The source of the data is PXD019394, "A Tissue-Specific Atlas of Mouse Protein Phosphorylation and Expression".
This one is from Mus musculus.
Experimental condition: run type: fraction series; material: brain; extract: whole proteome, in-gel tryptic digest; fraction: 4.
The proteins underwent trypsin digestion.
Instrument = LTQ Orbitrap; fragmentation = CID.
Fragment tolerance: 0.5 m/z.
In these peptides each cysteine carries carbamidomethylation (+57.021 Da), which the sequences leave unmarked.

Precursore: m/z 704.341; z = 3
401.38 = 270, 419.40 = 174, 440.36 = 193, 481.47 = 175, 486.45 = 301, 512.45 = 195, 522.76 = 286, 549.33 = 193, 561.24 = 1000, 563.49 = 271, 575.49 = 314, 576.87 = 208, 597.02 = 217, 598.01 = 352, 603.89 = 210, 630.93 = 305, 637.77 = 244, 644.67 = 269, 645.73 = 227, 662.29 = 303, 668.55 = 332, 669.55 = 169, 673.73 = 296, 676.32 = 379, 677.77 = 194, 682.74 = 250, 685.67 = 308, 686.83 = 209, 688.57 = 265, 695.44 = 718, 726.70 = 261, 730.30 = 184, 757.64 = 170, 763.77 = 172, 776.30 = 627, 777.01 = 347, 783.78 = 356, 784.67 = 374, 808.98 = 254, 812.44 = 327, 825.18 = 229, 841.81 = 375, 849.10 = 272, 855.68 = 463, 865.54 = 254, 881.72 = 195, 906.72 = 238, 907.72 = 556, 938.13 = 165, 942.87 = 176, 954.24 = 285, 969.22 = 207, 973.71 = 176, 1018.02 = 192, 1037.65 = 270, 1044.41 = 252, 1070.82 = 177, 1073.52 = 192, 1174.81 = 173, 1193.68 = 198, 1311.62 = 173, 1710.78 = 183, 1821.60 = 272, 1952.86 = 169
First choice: TTLVAGSVVM[+15.9949]AFEEVCPER
Estimated confidence: 0.90
PTMs: oxidation on M10; Formula: C90H147N23O31S2; Matched intensity: 25%; Bond coverage: 9 of 18; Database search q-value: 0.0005; Source protein: AP-3 complex subunit beta-2 (Ap3b2, Q9JME5); Protein's organism: Mus musculus; Order not fixed by the main ion series: T1-V4, S7-F12, P17-E18
Peak identities:
- y3, 401.38
- y4, 561.24
- y13++, 784.67
- y15++, 849.10
- b5, 486.45
- b12, 1193.68
- b13++, 662.29
- b14++, 726.70
- b15++, 776.30
- b16, 1710.78
- b16++, 855.68
- b18++, 969.22